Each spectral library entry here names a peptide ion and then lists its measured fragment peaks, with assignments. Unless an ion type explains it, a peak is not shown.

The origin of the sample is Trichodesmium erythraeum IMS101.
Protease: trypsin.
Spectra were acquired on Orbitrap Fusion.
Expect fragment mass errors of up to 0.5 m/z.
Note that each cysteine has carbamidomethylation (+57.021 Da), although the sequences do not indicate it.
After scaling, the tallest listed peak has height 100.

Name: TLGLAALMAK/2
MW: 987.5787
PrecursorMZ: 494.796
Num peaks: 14
129.1 10 y(1)-H2O
147.1 9 y(1)
187.1 100 a(2)
215.2 12 b(2)
218.1 14 y(2)
272.2 44 b(3)
349.2 20 y(3)
385.2 23 b(4)
386.2 7 b(4) iso1
462.2 9 y(4)
533.3 12 y(5)
604.3 18 y(6)
605.3 8 y(6) iso1
774.4 41 y(8)
Assignment confidence: 99%